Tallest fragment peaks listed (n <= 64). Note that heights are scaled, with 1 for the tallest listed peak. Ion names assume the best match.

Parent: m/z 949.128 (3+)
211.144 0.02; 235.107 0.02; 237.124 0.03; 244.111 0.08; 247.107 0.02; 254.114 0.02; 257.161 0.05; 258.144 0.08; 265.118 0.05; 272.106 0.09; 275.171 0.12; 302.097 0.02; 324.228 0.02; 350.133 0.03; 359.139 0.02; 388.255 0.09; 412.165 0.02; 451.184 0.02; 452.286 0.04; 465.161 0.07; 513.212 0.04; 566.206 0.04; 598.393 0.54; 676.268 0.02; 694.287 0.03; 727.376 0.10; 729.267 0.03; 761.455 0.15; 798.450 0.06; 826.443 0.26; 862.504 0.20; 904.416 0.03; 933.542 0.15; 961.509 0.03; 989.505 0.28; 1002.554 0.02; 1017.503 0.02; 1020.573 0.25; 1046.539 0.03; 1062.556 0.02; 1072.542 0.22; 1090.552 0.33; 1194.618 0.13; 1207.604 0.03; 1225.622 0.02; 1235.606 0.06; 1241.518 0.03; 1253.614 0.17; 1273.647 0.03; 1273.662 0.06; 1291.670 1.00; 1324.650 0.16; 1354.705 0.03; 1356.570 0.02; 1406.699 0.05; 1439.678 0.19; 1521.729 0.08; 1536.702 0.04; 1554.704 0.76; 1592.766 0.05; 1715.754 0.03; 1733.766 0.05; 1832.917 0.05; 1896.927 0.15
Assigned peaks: y11 (1291.67), b13 (1554.70), y5 (598.39), b9 (1090.55), b8 (989.51), b7 (826.44), y9 (1020.57), b9-H2O (1072.54), y7 (862.50), b12 (1439.68), b10 (1253.61), b11 (1324.65), y6 (761.46), y8 (933.54), y10 (1194.62), y2 (275.17), b6 (727.38), y3 (388.26), PC(+71.04) internal (272.11), y2-NH3 (258.14), y13 (1521.73), PC(+71.04)-CO internal (244.11), YADD internal (465.16), a7 (798.45), y11-H2O (1273.66), b10-H2O (1235.61), y14 (1592.77), y12 (1406.70), YT internal (265.12), y2-H2O (257.16), b13-H2O (1536.70), PLIQ internal (452.29), YAD internal (350.13), YT-CO internal (237.12), a8 (961.51), PC(+71.04)SATY internal (694.29), PL internal (211.14), ADD internal (302.10), YT-H2O internal (247.11), a9 (1062.56), PLI internal (324.23), YA internal (235.11), PC(+71.04)S internal (359.14), y9-H2O (1002.55), a10 (1225.62), TYAD internal (451.18)
Proposed sequence: VVDREQVYTYADDPC(+71.04)SATYPLIQK - highly likely
Chemical formula: C126H193N31O42S; Theoretical neutral mass: 2844.3640 Da; Share of listed intensity explained: 90%; Backbone bonds with an ion: 16 of 23; Precursor neutral mass: 2844.362 Da; Order taken from the database: V1-Q6, P20-L21, Q23-K24

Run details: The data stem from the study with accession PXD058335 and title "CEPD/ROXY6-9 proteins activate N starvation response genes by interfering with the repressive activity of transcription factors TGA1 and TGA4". Species sampled: Arabidopsis thaliana. The sample: strain: Col-0; material: root; treatment: biotin 150 µM, 1 h; extract: streptavidin pull-down of biotinylated proteins. Proteins were proteolysed with trypsin. MS/MS acquired on Q Exactive HF. Processing: isotope clusters collapsed and converted to charge 1; other peaks left as measured.